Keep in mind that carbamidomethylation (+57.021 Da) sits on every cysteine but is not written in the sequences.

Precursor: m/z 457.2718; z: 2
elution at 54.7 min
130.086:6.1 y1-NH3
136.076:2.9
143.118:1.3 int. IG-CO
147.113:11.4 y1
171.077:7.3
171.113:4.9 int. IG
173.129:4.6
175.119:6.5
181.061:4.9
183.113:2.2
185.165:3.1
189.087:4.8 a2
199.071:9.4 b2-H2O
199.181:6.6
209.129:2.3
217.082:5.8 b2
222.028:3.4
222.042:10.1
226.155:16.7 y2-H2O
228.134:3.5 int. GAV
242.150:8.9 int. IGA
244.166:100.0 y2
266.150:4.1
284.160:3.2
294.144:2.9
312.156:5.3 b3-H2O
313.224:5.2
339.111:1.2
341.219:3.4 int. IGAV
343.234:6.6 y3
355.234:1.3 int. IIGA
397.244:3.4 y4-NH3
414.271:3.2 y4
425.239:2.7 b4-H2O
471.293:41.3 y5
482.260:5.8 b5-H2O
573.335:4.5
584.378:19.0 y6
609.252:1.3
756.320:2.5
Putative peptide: ESIIGAVPK (very strong)
Modified residues: none
Mass error: +1.1 ppm
Share of listed intensity explained: 77%
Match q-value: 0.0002
Order not fixed by the main ion series: E1-S2

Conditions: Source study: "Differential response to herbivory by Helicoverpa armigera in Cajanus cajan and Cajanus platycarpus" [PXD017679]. Organism: Cajanus cajan. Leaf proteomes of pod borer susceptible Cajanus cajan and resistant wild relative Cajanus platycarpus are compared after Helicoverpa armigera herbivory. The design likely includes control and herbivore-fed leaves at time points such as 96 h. The protease here was trypsin. The peptides were measured on Q Exactive HF.